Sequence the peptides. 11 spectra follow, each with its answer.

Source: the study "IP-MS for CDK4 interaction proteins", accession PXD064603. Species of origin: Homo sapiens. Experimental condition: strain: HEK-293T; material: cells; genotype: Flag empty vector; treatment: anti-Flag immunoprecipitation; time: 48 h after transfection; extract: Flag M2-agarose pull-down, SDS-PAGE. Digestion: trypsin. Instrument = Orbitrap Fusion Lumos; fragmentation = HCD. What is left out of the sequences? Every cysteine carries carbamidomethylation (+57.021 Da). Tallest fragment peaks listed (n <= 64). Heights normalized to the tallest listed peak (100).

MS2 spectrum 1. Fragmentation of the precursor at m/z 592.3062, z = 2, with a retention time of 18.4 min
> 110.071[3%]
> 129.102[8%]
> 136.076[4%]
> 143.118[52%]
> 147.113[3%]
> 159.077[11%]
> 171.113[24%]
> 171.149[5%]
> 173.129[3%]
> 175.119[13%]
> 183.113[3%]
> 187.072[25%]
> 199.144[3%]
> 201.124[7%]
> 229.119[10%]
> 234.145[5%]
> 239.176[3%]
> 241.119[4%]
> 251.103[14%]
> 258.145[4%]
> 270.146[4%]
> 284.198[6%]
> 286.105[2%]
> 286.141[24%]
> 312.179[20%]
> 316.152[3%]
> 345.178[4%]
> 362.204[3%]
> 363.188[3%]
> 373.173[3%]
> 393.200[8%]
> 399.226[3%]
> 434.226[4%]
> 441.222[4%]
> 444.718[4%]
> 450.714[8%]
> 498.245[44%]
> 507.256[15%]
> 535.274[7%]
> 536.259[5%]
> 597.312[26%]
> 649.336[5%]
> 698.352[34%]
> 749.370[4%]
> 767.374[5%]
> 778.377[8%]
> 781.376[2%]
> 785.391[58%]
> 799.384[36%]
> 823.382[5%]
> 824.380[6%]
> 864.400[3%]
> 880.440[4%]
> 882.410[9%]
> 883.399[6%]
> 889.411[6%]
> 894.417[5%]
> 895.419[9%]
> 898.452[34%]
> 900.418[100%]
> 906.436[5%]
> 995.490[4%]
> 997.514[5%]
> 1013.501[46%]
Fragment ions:
- 175.119: y(1) +R
- 312.179: y(2) +H
- 441.222: y(3) +E
- 498.245: y(4) +G
- 597.312: y(5) +V
- 785.391: y(7) +ST
- 393.200: y(7)++
- 900.418: y(8) +D
- 450.714: y(8)++
- 1013.501: y(9) +I
- 507.256: y(9)++
- 171.113: b(2) +GI
- 284.198: b(3) +I
- 399.226: b(4) +D
- 767.374: y(7)-H2O
- 882.410: y(8)-H2O
- 883.399: y(8)-NH3
- 995.490: y(9)-H2O
- 143.118: a(2)
- 159.077: internal-GE-CO
- 173.129: internal-TV-CO
- 183.113: internal-TV-H2O
- 187.072: internal-GE
- 201.124: internal-TV
- 229.119: internal-ID
- 258.145: internal-TVG
- 286.141: internal-VGE
- 316.152: internal-IDS
- 345.178: internal-STVG
- 110.071: immonium H
Interpretation: GIIDSTVGEHR
Confidence: 0.99
Close rivals: none in contention

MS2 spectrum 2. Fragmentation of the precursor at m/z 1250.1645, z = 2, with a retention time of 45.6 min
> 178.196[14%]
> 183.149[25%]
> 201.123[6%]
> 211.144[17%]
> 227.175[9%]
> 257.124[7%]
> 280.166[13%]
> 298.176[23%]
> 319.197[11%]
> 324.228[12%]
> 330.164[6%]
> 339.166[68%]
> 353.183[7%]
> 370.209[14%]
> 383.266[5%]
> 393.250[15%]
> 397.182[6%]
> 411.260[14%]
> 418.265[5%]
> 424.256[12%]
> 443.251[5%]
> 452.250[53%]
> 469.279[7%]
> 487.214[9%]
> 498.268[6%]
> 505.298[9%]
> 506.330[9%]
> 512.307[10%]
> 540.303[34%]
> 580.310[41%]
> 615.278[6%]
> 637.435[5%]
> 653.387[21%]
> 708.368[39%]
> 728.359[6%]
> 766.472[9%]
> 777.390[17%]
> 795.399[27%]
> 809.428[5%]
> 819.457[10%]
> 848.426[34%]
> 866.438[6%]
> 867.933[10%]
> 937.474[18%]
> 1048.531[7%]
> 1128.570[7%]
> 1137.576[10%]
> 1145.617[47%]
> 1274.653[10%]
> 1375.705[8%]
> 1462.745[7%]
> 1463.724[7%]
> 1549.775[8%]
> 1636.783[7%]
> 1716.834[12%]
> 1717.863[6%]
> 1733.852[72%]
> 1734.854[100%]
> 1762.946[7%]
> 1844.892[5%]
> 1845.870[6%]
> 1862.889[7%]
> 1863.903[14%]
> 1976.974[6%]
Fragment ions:
- 319.197: y(3) +TAK
- 418.265: y(4) +V
- 505.298: y(5) +S
- 819.457: y(8) +SNL
- 1145.617: y(11) +PTQ
- 1274.653: y(12) +E
- 1375.705: y(13) +T
- 1462.745: y(14) +S
- 1549.775: y(15) +S
- 1733.852: y(17) +PS
- 1862.889: y(18) +E
- 227.175: b(2) +IL
- 324.228: b(3) +P
- 637.435: b(6) +ISL
- 766.472: b(7) +E
- 201.123: y(2)-NH3
- 1716.834: y(17)-NH3
- 1844.892: y(18)-H2O
- 1845.870: y(18)-NH3
- 506.330: b(5)-H2O
- 280.166: internal-PIS-H2O
- 298.176: internal-PIS
- 330.164: internal-SLE
- 411.260: internal-LPIS
- 443.251: internal-ISLE
- 540.303: internal-PISLE
- 1734.854: y(17) 13C
- 1863.903: y(18) 13C
Interpretation: ILPISLEPSSSTEPTQSNLSVTAK
Confidence: 0.95
Close rivals: none in contention

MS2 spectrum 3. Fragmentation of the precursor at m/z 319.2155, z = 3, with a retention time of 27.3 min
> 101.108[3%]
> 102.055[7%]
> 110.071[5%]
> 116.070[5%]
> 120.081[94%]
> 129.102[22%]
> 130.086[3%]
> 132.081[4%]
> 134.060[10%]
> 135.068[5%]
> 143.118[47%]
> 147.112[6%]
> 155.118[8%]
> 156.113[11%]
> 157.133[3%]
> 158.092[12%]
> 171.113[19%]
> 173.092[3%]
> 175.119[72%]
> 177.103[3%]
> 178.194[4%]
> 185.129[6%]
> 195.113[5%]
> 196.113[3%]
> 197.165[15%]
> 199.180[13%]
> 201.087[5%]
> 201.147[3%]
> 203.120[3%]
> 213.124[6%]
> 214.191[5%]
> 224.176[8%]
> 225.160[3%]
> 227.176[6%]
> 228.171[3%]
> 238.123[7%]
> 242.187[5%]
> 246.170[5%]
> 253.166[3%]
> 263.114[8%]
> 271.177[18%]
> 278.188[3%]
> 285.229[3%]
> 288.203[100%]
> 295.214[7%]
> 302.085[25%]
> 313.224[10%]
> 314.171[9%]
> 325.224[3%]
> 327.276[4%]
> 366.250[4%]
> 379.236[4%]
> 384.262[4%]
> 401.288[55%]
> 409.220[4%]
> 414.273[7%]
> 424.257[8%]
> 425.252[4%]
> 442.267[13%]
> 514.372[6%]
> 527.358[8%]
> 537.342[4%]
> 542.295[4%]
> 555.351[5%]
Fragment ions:
- 175.119: y(1) +R
- 288.203: y(2) +L
- 401.288: y(3) +L
- 201.147: y(3)++
- 514.372: y(4) +L
- 414.273: y(7)++ +LAE
- 242.187: b(2) +KL
- 313.224: b(3) +A
- 442.267: b(4) +E
- 555.351: b(5) +L
- 158.092: y(1)-NH3
- 271.177: y(2)-NH3
- 384.262: y(3)-NH3
- 224.176: b(2)-H2O
- 225.160: b(2)-NH3
- 295.214: b(3)-H2O
- 424.257: b(4)-H2O
- 213.124: b(4)-NH3++
- 537.342: b(5)-H2O
- 101.108: a(1)
- 214.191: a(2)
- 285.229: a(3)
- 527.358: a(5)
- 157.133: internal-LA-CO
- 173.092: internal-AE-CO
- 185.129: internal-LA
- 199.180: internal-LL-CO
- 201.087: internal-AE
- 227.176: internal-LL
- 314.171: internal-LAE
- 102.055: immonium E
Interpretation: KLAELLLR
Confidence: 0.99
Close rivals: none in contention

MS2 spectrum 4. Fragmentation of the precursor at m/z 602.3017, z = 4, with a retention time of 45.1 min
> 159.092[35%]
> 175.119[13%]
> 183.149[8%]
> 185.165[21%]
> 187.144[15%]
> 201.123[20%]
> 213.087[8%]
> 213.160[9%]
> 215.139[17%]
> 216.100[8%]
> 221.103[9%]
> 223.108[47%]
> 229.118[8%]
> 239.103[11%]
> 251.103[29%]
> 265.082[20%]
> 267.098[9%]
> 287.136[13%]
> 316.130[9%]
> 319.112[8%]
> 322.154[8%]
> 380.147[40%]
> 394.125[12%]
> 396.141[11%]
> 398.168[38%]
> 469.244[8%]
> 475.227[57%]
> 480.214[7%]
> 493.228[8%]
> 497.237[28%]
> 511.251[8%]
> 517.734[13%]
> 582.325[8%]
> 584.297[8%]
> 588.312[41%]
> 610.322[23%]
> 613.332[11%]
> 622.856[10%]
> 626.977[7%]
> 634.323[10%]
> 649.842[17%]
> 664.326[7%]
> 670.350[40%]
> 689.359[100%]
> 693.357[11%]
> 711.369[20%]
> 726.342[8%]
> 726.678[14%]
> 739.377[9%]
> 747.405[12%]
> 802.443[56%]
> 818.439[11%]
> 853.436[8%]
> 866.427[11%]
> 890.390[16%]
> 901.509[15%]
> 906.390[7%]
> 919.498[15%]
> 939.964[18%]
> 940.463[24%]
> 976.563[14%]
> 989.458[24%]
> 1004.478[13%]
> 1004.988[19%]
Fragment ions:
- 175.119: y(1) +R
- 866.427: y(13)++
- 939.964: y(14)++ +F
- 626.977: y(14)+++
- 1004.478: y(15)++ +E
- 213.160: b(2) +IV
- 664.326: b(10)-H2O++
- 185.165: a(2)
- 159.092: immonium W
- 940.463: y(14)++ 13C
- 1004.988: y(15)++ 13C
Interpretation: IVWEFEQLYHSLKEHEYR
Confidence: 0.90
Close rivals: none in contention

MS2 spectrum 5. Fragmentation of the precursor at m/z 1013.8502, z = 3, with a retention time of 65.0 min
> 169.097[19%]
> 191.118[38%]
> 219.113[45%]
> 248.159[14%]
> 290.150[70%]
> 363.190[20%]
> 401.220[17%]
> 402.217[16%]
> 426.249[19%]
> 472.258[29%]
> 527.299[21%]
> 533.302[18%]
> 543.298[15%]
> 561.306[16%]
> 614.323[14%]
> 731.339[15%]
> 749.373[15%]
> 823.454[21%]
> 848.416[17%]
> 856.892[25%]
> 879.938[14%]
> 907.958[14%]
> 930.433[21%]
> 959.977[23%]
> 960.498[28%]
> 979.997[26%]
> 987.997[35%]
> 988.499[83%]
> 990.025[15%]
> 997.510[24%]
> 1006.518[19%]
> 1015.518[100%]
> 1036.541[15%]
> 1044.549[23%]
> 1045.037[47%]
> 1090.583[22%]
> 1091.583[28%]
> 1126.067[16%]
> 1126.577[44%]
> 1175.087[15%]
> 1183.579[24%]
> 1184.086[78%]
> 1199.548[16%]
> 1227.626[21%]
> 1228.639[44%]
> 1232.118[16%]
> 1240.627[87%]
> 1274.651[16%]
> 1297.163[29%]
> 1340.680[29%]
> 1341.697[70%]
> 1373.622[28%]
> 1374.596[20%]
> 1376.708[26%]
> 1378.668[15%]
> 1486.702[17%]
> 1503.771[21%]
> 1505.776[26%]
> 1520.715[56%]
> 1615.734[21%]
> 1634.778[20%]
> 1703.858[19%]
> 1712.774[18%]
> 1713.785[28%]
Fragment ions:
- 426.249: y(4)
- 527.299: y(5) +T
- 1090.583: y(10)
- 1227.626: y(11) +H
- 614.323: y(11)++
- 1503.771: y(13) +YL
- 987.997: y(18)++
- 1044.549: y(19)++ +I
- 1126.067: y(20)++ +Y
- 1183.579: y(21)++ +D
- 219.113: b(2) +AF
- 290.150: b(3) +A
- 561.306: b(6) +ASL
- 1175.087: y(21)-NH3++
- 543.298: b(6)-H2O
- 191.118: a(2)
- 1091.583: y(10) 13C
Interpretation: AFAASLLDYIGSQAQYLHTFMAITHAAK
Confidence: 0.90
Close rivals: none in contention

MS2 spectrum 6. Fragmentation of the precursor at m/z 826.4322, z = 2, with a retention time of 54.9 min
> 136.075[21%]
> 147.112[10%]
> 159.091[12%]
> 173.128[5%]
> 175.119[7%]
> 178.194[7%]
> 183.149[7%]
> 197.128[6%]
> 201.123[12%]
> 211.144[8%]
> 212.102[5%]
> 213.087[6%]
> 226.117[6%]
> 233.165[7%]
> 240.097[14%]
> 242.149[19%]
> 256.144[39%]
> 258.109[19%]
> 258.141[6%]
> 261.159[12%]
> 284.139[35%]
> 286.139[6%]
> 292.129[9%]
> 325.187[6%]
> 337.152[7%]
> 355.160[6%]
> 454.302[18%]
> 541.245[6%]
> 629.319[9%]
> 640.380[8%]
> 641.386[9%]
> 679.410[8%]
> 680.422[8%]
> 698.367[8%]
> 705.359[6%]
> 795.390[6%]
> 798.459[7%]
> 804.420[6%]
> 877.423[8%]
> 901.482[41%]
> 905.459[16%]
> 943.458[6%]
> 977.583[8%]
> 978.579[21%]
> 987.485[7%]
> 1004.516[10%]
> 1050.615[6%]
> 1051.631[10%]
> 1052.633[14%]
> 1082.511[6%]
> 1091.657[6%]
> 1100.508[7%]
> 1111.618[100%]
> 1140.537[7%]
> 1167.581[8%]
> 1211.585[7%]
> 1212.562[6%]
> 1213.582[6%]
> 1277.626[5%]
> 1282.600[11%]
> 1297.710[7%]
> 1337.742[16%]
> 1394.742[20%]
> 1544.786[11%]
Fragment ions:
- 147.112: y(1) +K
- 705.359: y(6)
- 804.420: y(7) +V
- 901.482: y(8) +P
- 1111.618: y(10) +PL
- 1297.710: y(11) +W
- 1394.742: y(12) +P
- 258.109: b(2) +EQ
- 355.160: b(3) +P
- 541.245: b(4) +W
- 240.097: b(2)-H2O
- 337.152: b(3)-H2O
- 325.187: internal-PVQ
- 159.091: immonium W
Interpretation: EQPWPLPVQMELGK
Confidence: 0.99
Close rivals: none in contention

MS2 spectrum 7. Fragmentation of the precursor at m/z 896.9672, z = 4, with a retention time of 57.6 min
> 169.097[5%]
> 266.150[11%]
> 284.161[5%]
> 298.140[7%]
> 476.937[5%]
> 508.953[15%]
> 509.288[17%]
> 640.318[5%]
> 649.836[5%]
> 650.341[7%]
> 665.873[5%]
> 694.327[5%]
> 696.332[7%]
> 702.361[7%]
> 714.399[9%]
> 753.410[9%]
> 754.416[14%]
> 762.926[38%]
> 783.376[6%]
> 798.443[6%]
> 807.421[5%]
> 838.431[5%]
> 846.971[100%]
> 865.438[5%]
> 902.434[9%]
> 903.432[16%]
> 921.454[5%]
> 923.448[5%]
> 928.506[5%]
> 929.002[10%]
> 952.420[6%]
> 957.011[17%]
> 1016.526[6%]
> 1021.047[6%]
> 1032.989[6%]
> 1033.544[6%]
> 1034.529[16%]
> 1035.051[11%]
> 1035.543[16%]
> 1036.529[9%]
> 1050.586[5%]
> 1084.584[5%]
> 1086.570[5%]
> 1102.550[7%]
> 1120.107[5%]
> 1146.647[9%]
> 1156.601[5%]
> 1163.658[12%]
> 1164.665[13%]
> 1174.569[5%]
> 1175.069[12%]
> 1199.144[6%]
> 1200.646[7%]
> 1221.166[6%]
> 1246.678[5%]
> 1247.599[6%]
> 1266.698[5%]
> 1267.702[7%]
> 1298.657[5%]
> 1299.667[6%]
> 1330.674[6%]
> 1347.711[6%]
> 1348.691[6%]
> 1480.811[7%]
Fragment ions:
- 665.873: y(12)++
- 714.399: y(13)++ +P
- 762.926: y(14)++ +P
- 508.953: y(14)+++
- 798.443: y(15)++ +A
- 846.971: y(16)++ +P
- 928.506: y(17)++ +Y
- 957.011: y(18)++ +G
- 1021.047: y(19)++ +Q
- 694.327: b(7)
- 807.421: b(8) +L
- 921.454: b(10) +GG
- 1034.529: b(11) +I
- 754.416: y(14)-NH3++
- 903.432: b(10)-H2O
- 1016.526: b(11)-H2O
- 169.097: internal-PA
- 266.150: internal-PAP
- 298.140: internal-PAE
- 509.288: y(14)+++ 13C
- 929.002: y(17)++ 13C
Interpretation: LGFSSMALGGIPAEAAAQGYPAPPPAPAWPSRPVPR
Confidence: 0.90
Close rivals: none in contention

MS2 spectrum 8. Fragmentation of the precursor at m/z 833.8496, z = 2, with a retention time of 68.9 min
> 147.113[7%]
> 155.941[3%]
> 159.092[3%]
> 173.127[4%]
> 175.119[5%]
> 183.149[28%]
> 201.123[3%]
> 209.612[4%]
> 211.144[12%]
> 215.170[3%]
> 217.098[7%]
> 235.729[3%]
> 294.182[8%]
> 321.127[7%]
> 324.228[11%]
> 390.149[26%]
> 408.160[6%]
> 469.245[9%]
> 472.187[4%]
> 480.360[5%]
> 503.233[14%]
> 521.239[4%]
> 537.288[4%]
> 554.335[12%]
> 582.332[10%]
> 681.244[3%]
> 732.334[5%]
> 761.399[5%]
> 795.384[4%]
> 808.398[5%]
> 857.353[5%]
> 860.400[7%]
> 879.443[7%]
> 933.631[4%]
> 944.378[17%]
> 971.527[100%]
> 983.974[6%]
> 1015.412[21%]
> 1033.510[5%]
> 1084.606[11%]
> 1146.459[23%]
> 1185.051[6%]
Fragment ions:
- 147.113: y(1) +K
- 294.182: y(2) +F
- 537.288: y(4) +GW
- 857.353: y(6) +CC
- 944.378: y(7) +S
- 1015.412: y(8) +A
- 1146.459: y(9) +M
- 321.127: b(2) +(+42.01)-MF
- 408.160: b(3) +S
- 521.239: b(4) +L
- 390.149: b(3)-H2O
- 503.233: b(4)-H2O
- 159.092: immonium W
Interpretation: (+42.01)-MFSLMASCCGWFK
Confidence: 0.99
Close rivals: none in contention

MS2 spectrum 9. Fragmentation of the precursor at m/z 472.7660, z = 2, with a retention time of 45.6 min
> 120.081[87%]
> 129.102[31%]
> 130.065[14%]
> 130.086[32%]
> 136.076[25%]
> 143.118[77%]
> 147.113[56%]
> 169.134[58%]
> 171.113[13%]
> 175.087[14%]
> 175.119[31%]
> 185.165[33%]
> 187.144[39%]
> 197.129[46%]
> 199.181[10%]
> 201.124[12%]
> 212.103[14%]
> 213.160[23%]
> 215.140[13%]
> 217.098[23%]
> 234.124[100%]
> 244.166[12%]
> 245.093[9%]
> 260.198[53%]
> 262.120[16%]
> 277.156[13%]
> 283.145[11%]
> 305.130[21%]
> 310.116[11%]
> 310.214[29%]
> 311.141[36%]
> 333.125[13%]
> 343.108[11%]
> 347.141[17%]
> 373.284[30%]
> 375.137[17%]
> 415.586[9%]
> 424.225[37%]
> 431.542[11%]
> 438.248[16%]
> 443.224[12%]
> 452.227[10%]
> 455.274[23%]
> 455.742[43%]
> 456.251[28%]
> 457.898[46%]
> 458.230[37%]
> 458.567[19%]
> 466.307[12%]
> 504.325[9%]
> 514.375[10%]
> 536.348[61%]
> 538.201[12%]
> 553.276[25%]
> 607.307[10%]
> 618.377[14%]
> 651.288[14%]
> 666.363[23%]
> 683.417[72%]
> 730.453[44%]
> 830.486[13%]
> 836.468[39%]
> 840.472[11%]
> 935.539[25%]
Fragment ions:
- 147.113: y(1) +K
- 260.198: y(2) +I
- 373.284: y(3) +L
- 536.348: y(4) +Y
- 683.417: y(5) +F
- 830.486: y(6) +F
- 262.120: b(2) +NF
- 129.102: y(1)-H2O
- 130.086: y(1)-NH3
- 245.093: b(2)-NH3
- 234.124: a(2)
- 424.225: internal-FYL
- 120.081: immonium F
- 136.076: immonium Y
Interpretation: NFFYLIK
Confidence: 0.99
Close rivals: none in contention

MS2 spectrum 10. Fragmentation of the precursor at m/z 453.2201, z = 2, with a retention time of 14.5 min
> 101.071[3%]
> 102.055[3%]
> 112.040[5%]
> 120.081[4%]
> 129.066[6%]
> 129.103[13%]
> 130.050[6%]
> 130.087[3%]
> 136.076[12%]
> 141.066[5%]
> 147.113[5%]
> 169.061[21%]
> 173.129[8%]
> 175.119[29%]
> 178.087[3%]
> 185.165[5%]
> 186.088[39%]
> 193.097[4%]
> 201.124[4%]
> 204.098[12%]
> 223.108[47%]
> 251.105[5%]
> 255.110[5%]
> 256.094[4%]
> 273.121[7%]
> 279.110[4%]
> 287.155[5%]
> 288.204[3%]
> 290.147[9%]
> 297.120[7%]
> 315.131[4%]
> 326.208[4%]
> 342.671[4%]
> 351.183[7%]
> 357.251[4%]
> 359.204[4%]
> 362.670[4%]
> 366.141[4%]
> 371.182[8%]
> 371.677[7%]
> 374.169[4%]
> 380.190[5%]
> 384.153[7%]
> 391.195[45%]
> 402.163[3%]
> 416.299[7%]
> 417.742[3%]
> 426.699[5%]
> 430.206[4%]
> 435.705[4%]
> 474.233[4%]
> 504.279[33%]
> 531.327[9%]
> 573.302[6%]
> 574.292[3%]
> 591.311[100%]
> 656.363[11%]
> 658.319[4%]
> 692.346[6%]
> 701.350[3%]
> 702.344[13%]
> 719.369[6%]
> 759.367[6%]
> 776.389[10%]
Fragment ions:
- 175.119: y(1) +R
- 290.147: y(2) +D
- 391.195: y(3) +T
- 504.279: y(4) +L
- 591.311: y(5) +S
- 719.369: y(6) +Q
- 776.389: y(7) +G
- 130.050: b(1) +(+42.01)-S
- 315.131: b(3) +GQ
- 402.163: b(4) +S
- 273.121: y(2)-NH3
- 374.169: y(3)-NH3
- 573.302: y(5)-H2O
- 287.155: y(5)-H2O++
- 702.344: y(6)-NH3
- 351.183: y(6)-H2O++
- 759.367: y(7)-NH3
- 380.190: y(7)-NH3++
- 169.061: b(2)-H2O
- 297.120: b(3)-H2O
- 384.153: b(4)-H2O
- 102.055: a(1)
- 173.129: internal-SL-CO
- 186.088: internal-GQ
- 201.124: internal-SL
- 101.071: immonium Q
Interpretation: (+42.01)-SGQSLTDR
Confidence: 0.99
Close rivals: none in contention

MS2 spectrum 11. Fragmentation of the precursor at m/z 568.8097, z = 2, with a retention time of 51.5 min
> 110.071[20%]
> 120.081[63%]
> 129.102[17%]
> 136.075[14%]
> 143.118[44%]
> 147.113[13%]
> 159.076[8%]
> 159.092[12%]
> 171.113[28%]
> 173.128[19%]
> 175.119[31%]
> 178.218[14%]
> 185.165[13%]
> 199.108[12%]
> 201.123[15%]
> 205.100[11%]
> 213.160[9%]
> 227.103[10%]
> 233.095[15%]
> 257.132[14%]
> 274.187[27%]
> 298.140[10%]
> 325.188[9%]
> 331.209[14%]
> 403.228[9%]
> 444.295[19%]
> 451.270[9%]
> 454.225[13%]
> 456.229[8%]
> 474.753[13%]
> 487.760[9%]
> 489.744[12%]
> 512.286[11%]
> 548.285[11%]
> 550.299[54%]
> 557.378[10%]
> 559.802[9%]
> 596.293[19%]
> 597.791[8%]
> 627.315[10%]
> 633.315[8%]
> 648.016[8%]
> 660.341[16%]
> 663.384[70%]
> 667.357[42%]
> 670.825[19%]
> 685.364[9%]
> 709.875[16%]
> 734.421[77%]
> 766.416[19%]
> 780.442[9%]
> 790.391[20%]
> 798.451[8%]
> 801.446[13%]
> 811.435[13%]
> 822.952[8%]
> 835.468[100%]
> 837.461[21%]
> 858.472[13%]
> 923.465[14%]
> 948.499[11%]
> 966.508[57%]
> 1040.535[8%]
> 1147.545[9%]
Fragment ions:
- 175.119: y(1) +R
- 274.187: y(2) +V
- 403.228: y(3) +E
- 550.299: y(4) +F
- 663.384: y(5) +L
- 734.421: y(6) +A
- 835.468: y(7) +T
- 966.508: y(8) +M
- 171.113: b(2) +GL
- 948.499: y(8)-H2O
- 474.753: y(8)-H2O++
- 456.229: b(5)-H2O
- 143.118: a(2)
- 559.802: prec-H2O++
- 205.100: internal-MT-CO
- 233.095: internal-MT
- 120.081: immonium F
Interpretation: GLMTALFEVR
Confidence: 0.99
Close rivals: none in contention